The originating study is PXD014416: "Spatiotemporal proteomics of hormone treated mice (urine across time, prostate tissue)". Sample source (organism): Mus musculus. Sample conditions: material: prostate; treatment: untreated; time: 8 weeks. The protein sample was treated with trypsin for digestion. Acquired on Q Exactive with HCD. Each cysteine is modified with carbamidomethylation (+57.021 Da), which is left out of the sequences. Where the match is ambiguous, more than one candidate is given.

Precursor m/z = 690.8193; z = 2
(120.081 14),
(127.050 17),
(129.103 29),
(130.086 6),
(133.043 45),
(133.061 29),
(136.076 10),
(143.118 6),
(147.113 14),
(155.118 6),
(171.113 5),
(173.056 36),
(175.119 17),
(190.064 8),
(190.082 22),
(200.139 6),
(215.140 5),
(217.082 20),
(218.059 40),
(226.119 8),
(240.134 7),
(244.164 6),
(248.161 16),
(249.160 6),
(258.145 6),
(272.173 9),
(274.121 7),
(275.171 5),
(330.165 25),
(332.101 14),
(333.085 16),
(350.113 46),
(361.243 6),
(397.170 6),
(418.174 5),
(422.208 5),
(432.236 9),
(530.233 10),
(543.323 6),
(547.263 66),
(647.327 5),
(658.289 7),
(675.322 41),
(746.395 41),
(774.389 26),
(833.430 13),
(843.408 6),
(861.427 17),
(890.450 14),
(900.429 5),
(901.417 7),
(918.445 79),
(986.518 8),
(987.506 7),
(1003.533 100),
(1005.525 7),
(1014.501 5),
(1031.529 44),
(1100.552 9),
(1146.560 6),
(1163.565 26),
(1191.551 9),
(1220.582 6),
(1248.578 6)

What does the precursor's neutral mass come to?
The neutral mass is 1379.624 Da, from (m/z − 1.00728) × 2.

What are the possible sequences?
RFQDQVSGLCGN, probability 99%

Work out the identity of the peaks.
a9 = 1003.533; b8 = 918.445; b4 = 547.263; y3 = 350.113; Imm-C(cam) = 133.043; b9 = 1031.529; a6 = 746.395; b5 = 675.322; internal CG = 218.059; y2-NH3 = 173.056; y1 = 133.061; b6 = 774.389; a10 = 1163.565; y2 = 190.082; b7 = 861.427; y3-NH3 = 333.085; Imm-F = 120.081; y3-H2O = 332.101; a8 = 890.450; a7 = 833.430; b4-NH3 = 530.233; b3 = 432.236; b10 = 1191.551; internal CG-CO = 190.064; internal SGL-H2O = 240.134; b8-NH3 = 901.417; internal LC = 274.121; b5-NH3 = 658.289; a11 = 1220.582; internal SGL = 258.145; internal GL-CO = 143.118; b7-H2O = 843.408; b11 = 1248.578; b8-H2O = 900.429; internal SGLC = 418.174; a5 = 647.327; b9-NH3 = 1014.501; internal GL = 171.113; b7-H2O^2 = 422.208